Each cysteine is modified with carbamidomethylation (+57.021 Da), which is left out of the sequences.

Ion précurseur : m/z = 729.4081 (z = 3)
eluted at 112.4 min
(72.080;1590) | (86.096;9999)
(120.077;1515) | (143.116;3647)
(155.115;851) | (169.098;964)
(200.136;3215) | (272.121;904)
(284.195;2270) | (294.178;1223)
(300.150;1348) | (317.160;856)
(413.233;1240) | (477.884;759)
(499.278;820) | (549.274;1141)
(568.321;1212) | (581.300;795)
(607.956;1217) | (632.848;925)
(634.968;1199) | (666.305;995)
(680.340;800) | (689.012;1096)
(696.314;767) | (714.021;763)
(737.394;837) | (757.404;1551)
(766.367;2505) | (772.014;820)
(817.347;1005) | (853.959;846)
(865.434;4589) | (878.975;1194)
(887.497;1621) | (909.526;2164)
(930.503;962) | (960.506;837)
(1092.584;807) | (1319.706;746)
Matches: {"GIIEPISASIINLVNADFTAK": "90%"}
Modifications: none
Mass error: +1.4 ppm
Explained intensity: 52%
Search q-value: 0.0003
From protein: D-3-phosphoglycerate dehydrogenase (L484_004985, W9S6H0)
Order not shown by the fragments: G1-I3, P5-I11, N12-L13, N15-A16, D17-K21
Annotated peaks:
(72.080;1590) immonium V | (86.096;9999) immonium L/I
(120.077;1515) immonium F | (143.116;3647) a2
(155.115;851) unassigned | (169.098;964) unassigned
(200.136;3215) unassigned | (272.121;904) unassigned
(284.195;2270) b3 | (294.178;1223) unassigned
(300.150;1348) unassigned | (317.160;856) unassigned
(413.233;1240) b4 | (477.884;759) unassigned
(499.278;820) unassigned | (549.274;1141) unassigned
(568.321;1212) unassigned | (581.300;795) y5
(607.956;1217) unassigned | (632.848;925) unassigned
(634.968;1199) unassigned | (666.305;995) unassigned
(680.340;800) unassigned | (689.012;1096) unassigned
(696.314;767) unassigned | (714.021;763) unassigned
(737.394;837) unassigned | (757.404;1551) unassigned
(766.367;2505) y7 | (772.014;820) unassigned
(817.347;1005) unassigned | (853.959;846) unassigned
(865.434;4589) y8 | (878.975;1194) y17-NH3++
(887.497;1621) y17++ | (909.526;2164) unassigned
(930.503;962) unassigned | (960.506;837) y9-H2O
(1092.584;807) y10 | (1319.706;746) unassigned

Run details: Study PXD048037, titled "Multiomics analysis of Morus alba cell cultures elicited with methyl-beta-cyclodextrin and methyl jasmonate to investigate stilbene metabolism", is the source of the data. Species: Morus alba. Cleaved with trypsin. Setup: 6550 iFunnel Q-TOF LC/MS, CID.